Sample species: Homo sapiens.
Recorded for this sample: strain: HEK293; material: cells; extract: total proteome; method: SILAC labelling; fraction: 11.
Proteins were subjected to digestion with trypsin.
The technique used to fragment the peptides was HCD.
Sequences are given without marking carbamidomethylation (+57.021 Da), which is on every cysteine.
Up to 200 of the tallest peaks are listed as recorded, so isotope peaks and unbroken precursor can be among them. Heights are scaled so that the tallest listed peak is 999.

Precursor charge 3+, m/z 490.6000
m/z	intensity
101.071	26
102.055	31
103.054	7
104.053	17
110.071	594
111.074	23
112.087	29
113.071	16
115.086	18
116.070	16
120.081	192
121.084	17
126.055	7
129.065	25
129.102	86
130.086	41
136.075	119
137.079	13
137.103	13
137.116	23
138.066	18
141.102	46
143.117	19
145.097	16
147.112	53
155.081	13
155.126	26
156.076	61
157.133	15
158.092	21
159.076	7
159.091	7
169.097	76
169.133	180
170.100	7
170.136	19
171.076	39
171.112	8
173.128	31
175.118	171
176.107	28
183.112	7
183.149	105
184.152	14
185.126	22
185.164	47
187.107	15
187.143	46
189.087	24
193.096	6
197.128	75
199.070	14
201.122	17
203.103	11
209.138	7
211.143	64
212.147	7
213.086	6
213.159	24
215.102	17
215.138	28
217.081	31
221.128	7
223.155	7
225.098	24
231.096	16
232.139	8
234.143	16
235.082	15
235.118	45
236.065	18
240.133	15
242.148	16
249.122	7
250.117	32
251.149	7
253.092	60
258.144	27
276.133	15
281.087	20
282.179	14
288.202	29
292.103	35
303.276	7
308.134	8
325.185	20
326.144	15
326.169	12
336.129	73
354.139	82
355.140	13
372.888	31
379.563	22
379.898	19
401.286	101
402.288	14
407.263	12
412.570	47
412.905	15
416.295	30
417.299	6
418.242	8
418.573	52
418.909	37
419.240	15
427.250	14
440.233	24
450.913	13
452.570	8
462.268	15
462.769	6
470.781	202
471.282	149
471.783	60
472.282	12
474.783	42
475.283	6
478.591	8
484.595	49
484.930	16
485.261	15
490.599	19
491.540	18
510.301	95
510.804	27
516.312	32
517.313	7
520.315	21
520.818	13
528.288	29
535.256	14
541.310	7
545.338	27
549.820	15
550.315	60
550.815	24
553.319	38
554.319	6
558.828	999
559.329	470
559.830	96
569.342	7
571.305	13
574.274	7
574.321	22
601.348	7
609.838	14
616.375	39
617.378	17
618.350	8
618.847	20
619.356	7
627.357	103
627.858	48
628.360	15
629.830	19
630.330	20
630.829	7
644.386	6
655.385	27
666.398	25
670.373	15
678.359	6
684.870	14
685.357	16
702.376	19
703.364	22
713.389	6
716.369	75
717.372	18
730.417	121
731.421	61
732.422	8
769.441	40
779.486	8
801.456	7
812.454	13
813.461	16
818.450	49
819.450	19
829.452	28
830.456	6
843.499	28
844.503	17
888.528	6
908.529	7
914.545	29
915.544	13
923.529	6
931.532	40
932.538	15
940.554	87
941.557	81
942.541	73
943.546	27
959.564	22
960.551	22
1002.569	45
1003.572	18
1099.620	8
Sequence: TDHPALYRDLLR (confidence 0.99)
Modified residues: none | Molecular formula: C65H104N20O19 | Theoretical neutral mass: 1468.7787 Da | Precursor error: -0.3 ppm | Protein match: Mitochondrial tRNA-specific 2-thiouridylase 1 (TRMU, O75648) | Organism: Homo sapiens | Observed mass: 1468.778 Da
Ion assignments:
y1: 175.118
y2: 288.202
y3: 401.286
y4: 516.312
y6++: 418.242
y7++: 474.783
y8++: 510.301
y9++: 558.828
y9+++: 372.888
y10++: 627.357
y10+++: 418.573
y11++: 684.870
b2: 217.081
b3: 354.139
b9++: 535.256
y1-NH3: 158.092
y5-NH3: 655.385
y6-NH3: 818.450
y7-NH3: 931.532
y8-NH3: 1002.569
y9-NH3: 1099.620
y9-H2O++: 549.820
y9-NH3++: 550.315
y10-H2O++: 618.350
y10-NH3++: 618.847
b2-H2O: 199.070
b3-H2O: 336.129
a2: 189.087
a3: 326.144
parent-H2O+++: 484.595
parent+++: 490.599
internal PA-CO: 141.102
internal AL-CO: 157.133
internal PA: 169.097
internal AL: 185.126
internal DH-CO: 225.098
internal HP: 235.118
internal DH: 253.092
internal PAL: 282.179
internal HPAL: 419.240
internal PALYRD: 716.369
imm H: 110.071
imm R-NH3: 112.087
imm Y: 136.075
imm H M+1: 111.074
imm Y M+1: 137.079
internal PA M+1: 170.100
b3 M+1: 355.140
y3 M+1: 402.288
y10+++ M+1: 418.909
y7++ M+1: 475.283
parent-H2O+++ M+1: 484.930
parent-H2O+++ M+2: 485.261
y8++ M+1: 510.804
y4 M+1: 517.313
y9-NH3++ M+1: 550.815
y9++ M+1: 559.329
y9++ M+2: 559.830
y10++ M+1: 627.858
y10++ M+2: 628.360
internal PALYRD M+1: 717.372
y6-NH3 M+1: 819.450
y7-NH3 M+1: 932.538
y8-NH3 M+1: 1003.572